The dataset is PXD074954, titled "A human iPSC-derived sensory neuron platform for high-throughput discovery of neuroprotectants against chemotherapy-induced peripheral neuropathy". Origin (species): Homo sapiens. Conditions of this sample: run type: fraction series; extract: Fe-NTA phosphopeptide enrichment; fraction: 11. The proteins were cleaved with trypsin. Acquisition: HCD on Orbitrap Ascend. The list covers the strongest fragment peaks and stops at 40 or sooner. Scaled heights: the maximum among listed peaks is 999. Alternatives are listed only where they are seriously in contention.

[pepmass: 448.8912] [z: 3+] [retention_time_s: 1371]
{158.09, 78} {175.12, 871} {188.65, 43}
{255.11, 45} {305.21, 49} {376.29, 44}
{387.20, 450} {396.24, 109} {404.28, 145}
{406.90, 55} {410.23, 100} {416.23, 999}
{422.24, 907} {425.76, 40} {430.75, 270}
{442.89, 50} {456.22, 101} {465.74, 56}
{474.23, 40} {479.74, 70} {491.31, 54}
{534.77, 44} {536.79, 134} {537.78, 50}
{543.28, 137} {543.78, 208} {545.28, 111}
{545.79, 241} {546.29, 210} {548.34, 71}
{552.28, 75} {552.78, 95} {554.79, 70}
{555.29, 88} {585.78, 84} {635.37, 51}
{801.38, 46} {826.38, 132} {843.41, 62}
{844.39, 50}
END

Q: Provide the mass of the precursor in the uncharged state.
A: 1343.652 Da, which is the difference m/z − 1.00728 multiplied by 3.

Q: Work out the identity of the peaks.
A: 175.12 [y1 +R]; 387.20 [y3 +PD]; 404.28 [b1 +(tmtpro)-V]; 491.31 [b2 +S]; 548.34 [b3 +G]; 635.37 [b4 +S]; 396.24 [b5²⁺ +R]; 479.74 [b6²⁺ +S(ph)]; 585.78 [b8²⁺ +PD]; 158.09 [y1-NH3]; 456.22 [y4-H3PO4]; 843.41 [y8-H3PO4]; 430.75 [b6-H3PO4²⁺]; 536.79 [b8-H3PO4²⁺]; 376.29 [a1]; 416.23 [parent-H3PO4³⁺]; 442.89 [parent-H2O³⁺]; 305.21 [whole tag]

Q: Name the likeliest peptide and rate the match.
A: (tmtpro)-VSGSRS(ph)PDR (high)

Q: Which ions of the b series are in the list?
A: b1, b2, b3, b4, b5, b6 and b8.

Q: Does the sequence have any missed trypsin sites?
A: No cut occurred after R5, so the count is 1.

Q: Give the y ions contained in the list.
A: y1 and y3.

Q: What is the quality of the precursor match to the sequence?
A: The theoretical value, m/z 448.8913, yields a relative error of -0.1 ppm.